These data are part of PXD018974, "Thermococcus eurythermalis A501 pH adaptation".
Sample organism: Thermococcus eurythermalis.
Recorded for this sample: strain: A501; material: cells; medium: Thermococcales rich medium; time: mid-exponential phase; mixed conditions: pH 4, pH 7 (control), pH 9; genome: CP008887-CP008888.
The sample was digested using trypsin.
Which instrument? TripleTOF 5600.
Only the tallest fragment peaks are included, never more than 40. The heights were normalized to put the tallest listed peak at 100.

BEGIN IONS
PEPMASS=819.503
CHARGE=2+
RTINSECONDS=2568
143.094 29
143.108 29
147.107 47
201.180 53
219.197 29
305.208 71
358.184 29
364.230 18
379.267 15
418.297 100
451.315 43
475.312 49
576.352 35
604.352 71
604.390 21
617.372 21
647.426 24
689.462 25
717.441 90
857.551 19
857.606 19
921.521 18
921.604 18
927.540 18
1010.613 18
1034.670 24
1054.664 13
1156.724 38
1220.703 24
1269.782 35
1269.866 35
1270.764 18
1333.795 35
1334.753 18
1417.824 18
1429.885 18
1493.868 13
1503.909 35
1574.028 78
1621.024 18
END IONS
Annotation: 451.315 y1; 921.604 y5; 1034.670 y6; 1220.703 y8; 418.297 b1; 475.312 b2; 604.352 b3; 717.441 b4; 927.540 b6; 647.426 y3-CH4SO; 1156.724 y8-CH4SO; 1010.613 b7-CH4SO; 576.352 a3; 305.208 tag ion
Leading candidate: [+304.2054]-IGELPIM[+15.9949]LK[+304.2054] (high)
PTMs: an iTRAQ 8-plex tag on the N-terminus, oxidation on M7 and an iTRAQ 8-plex tag on K9; Theoretical neutral mass: 1637.0047 Da; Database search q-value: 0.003; Taxon: Thermococcus eurythermalis; Residues the ladder does not order: P5-I6, M7-L8